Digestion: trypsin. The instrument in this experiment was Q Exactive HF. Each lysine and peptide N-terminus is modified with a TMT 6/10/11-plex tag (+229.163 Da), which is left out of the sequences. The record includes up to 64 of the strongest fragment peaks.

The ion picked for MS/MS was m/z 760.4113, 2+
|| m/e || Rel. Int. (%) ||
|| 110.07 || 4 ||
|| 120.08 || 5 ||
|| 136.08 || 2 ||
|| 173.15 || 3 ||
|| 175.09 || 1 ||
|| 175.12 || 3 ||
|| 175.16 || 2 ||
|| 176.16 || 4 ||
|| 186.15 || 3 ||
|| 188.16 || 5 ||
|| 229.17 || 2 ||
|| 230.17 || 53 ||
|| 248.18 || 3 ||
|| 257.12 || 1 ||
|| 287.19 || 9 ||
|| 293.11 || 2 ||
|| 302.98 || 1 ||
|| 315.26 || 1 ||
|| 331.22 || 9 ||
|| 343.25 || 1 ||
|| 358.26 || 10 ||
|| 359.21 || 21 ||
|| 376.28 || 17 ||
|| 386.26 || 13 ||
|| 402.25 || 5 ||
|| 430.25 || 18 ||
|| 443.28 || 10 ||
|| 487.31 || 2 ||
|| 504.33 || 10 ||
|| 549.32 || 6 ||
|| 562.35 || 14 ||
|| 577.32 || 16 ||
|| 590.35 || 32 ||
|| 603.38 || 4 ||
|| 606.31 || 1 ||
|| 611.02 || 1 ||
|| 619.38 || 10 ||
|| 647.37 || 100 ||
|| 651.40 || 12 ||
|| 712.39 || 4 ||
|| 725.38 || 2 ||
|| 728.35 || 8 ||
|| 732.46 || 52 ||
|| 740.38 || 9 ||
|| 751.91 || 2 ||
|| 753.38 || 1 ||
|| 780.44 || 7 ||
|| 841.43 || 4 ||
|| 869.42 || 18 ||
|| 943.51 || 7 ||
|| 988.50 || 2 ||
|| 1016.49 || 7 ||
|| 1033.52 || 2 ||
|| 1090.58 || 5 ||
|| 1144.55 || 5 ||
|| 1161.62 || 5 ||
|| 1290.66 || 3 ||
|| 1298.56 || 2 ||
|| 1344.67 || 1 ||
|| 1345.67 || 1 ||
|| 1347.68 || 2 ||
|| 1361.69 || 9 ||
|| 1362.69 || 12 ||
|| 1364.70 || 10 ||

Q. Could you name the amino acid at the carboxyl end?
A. Lysine, i.e. K.

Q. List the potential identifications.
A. EAFYEFQK
Posterior probability: 0.99

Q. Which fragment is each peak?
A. 120.08 F immonium | 136.08 Y immonium | 230.17 cleaved tag | 331.22 a1 | 358.26 y1-H2O | 359.21 b1 | 376.28 y1 | 402.25 a2 | 430.25 b2 | 487.31 y2-NH3 | 504.33 y2 | 549.32 a3 | 577.32 b3 | 651.40 y3 | 712.39 a4 | 740.38 b4 | 751.91 p-NH3++ | 780.44 y4 | 841.43 a5 | 869.42 b5 | 943.51 y5 | 988.50 a6 | 1016.49 b6 | 1090.58 y6 | 1144.55 b7 | 1161.62 y7